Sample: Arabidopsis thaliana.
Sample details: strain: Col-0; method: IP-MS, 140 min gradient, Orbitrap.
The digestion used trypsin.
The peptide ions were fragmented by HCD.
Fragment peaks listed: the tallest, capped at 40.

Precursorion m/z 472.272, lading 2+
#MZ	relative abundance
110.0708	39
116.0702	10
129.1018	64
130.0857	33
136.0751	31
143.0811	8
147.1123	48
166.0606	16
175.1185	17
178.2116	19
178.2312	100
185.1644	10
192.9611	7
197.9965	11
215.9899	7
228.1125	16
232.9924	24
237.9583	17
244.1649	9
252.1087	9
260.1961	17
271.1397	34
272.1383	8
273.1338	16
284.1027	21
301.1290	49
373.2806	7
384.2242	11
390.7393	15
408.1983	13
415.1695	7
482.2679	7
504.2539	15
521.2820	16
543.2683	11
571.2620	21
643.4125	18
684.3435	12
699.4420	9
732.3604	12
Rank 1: YHNGVLLK - confident, 99%
Modifications: none
Monoisotopic mass: 942.5287 Da
Bonds covered: 6 of 7
Protein's organism: Arabidopsis thaliana
Residues the ladder does not order: G4-V5
Peak assignments:
129.10 → y1-H2O
301.13 → b2
147.11 → y1
110.07 → imm H
271.14 → internal NGV
130.09 → y1-NH3
136.08 → imm Y
571.26 → b5
643.41 → y6
260.20 → y2
273.13 → a2
390.74 → y7(2+)
408.20 → internal HNGV
684.34 → b6
543.27 → a5
384.22 → internal NGVL
373.28 → y3
415.17 → b3